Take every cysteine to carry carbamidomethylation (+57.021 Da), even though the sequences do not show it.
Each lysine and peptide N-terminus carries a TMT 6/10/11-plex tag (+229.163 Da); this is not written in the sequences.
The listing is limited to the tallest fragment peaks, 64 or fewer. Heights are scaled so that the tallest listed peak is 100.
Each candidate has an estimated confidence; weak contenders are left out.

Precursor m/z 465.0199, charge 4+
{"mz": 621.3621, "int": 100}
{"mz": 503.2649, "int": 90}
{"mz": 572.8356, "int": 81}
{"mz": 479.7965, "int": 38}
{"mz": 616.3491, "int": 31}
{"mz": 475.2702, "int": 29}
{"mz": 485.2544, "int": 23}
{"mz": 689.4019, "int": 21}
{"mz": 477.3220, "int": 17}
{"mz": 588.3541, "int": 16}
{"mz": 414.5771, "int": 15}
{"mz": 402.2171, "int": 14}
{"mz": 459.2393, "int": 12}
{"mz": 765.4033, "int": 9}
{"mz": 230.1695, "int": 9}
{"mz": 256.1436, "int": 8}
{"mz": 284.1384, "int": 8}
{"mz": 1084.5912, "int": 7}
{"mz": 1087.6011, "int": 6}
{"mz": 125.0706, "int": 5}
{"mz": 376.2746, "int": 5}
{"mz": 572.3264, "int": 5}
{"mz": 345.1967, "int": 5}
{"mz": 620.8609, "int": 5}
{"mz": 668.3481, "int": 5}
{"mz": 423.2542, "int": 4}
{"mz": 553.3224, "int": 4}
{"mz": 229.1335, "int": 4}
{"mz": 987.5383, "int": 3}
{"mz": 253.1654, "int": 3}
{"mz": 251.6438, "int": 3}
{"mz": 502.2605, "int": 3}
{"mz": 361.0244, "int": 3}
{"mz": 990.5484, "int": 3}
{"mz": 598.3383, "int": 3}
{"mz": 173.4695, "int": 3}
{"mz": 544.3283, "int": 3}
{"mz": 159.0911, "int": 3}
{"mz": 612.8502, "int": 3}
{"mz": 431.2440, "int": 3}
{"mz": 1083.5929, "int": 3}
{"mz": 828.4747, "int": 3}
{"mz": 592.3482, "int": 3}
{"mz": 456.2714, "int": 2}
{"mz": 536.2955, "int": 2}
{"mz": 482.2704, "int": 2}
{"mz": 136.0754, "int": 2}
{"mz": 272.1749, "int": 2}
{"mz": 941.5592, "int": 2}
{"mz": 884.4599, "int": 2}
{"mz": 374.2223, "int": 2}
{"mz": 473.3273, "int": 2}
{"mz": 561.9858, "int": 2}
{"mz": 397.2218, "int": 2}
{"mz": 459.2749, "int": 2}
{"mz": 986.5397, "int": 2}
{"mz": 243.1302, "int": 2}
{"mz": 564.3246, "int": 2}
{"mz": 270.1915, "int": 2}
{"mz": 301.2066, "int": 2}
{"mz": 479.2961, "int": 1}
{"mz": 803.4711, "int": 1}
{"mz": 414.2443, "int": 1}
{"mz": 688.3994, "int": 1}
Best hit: DGTLPWLRPDTK (confident, 99%)
Modifications: only the fixed ones
Chemical formula: C79[13C]8H139N19[15N]2O23
Theoretical neutral mass: 1856.0562 Da
Backbone bonds with an ion: 11 of 11
Residues whose order the peaks leave open: none
Interpreted peaks: 376.2746 = y1 +K, 477.3220 = y2 +T, 592.3482 = y3 +D, 689.4019 = y4 +P, 423.2542 = y5++ +R, 479.7965 = y6++ +L, 572.8356 = y7++ +W, 621.3621 = y8++ +P, 414.5771 = y8+++, 345.1967 = b1 +D, 402.2171 = b2 +G, 503.2649 = b3 +T, 616.3491 = b4 +L, 828.4747 = y5-NH3, 941.5592 = y6-NH3, 564.3246 = y7-NH3++, 612.8502 = y8-NH3++, 485.2544 = b3-H2O, 598.3383 = b4-H2O, 374.2223 = a2, 475.2702 = a3, 588.3541 = a4, 256.1436 = int(PW-CO), 270.1915 = int(LR), 284.1384 = int(PW), 397.2218 = int(LPW), 456.2714 = int(WLR), 482.2704 = int(LRPD), 553.3224 = int(PWLR), 765.4033 = int(PWLRPD), 159.0911 = W immonium, 230.1695 = whole tag

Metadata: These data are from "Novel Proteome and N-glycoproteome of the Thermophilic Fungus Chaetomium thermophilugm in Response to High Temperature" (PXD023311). The sample was obtained from Thermochaetoides thermophila. Conditions of this sample: strain: CGMCC 3.17990; material: mycelium; medium: CCM medium; time: 3 days growth; temperature: 30, 50 and 55 °C mixed in one TMT set; fraction: 14. Digestion: trypsin. Instrument: Q Exactive Plus, HCD.